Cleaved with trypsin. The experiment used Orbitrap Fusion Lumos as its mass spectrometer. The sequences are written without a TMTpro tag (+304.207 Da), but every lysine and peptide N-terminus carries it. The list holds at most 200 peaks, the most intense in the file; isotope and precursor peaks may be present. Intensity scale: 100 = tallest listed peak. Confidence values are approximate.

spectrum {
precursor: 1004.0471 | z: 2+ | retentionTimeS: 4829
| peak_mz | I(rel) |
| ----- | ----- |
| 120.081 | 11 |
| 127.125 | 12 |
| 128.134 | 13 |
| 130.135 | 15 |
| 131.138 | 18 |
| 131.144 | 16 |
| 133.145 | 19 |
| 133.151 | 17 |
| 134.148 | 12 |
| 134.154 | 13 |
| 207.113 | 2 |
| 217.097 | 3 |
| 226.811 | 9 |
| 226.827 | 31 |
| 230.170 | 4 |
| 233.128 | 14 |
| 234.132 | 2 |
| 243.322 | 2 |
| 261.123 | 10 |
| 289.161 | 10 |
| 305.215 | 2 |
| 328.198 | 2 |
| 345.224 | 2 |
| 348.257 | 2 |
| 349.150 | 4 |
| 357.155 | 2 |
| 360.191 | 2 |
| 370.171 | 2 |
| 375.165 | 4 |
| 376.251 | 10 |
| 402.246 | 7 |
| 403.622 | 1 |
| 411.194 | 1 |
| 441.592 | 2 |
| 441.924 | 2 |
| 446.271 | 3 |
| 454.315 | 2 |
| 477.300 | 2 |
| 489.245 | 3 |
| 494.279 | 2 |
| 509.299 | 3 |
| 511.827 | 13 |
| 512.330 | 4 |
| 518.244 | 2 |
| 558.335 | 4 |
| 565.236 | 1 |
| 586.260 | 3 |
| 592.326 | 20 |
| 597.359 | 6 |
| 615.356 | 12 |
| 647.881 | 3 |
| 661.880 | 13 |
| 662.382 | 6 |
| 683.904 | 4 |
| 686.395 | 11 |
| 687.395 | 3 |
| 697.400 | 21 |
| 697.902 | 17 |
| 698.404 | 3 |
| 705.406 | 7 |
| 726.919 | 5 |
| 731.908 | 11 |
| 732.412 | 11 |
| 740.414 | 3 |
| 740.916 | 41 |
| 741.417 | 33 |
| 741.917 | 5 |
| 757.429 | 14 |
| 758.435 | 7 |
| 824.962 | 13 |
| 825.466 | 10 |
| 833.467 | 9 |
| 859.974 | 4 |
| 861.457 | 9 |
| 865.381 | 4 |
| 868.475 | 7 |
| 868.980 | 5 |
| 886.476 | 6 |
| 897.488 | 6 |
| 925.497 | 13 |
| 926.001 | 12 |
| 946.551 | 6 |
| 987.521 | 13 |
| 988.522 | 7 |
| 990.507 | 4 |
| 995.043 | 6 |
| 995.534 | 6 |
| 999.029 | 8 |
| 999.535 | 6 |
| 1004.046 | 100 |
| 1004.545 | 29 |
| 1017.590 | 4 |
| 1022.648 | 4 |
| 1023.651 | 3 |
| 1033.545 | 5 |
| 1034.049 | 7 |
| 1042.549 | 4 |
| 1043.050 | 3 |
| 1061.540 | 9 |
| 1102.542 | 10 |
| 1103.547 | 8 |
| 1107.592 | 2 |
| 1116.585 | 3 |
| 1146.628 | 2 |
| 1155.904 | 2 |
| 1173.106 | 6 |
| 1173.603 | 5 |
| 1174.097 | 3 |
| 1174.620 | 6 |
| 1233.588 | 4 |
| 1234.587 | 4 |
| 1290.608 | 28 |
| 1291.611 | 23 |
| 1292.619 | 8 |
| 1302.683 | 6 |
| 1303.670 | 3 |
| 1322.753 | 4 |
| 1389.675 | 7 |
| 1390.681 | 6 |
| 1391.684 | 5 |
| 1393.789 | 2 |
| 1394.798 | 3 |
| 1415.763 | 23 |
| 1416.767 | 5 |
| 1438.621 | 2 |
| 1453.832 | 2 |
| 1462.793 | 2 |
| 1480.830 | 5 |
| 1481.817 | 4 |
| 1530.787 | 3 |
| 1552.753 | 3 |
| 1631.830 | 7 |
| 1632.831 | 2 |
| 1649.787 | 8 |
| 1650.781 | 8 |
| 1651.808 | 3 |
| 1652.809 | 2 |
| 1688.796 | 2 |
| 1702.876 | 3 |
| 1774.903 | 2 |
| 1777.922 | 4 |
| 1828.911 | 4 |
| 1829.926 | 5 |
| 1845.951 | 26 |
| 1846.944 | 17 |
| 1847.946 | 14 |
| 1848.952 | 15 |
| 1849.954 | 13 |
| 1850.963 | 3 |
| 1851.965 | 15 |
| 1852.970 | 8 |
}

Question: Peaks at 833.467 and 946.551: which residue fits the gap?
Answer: The distance between the peaks is 113.084, which fits the residue mass of leucine or isoleucine (L/I), 113.084.

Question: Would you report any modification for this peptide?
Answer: Negative.

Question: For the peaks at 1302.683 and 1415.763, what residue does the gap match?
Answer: gap=113.080; residue=leucine or isoleucine (L/I); residue mass=113.084

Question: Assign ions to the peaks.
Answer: 127.125 reporter, 128.134 reporter, 130.135 reporter, 131.138 reporter, 131.144 reporter, 133.145 reporter, 133.151 reporter, 134.148 reporter, 134.154 reporter, 305.215 cleaved tag, 328.198 y3-NH3, 345.224 y3, 348.257 a1, 376.251 b1, 446.271 y4, 477.300 b2, 592.326 b3, 705.406 b4, 833.467 b5, 861.457 y8, 946.551 b6, 990.507 y9, 995.043 p-H2O++, 1004.046 p++, 1004.545 p++ isotope, 1017.590 b7, 1061.540 y10, 1146.628 b8, 1174.620 y11, 1302.683 y12, 1415.763 y13, 1416.767 y13 isotope, 1530.787 y14, 1631.830 y15, 1632.831 y15 isotope, 1702.876 b14-NH3

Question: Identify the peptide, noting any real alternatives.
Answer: ATDIQLAENMGITGLR
Match probability: 99%

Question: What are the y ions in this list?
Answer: y3, y4, y8, y9, y10, y11, y12, y13, y14 and y15.

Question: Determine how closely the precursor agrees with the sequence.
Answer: A theoretical m/z of 1004.0468 puts the error at +0.3 ppm.

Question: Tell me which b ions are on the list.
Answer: b1, b2, b3, b4, b5, b6, b7 and b8.

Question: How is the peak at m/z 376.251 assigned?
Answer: The peak at m/z 376.251 is the ion b1, which here means the first residue (A), charge 1+.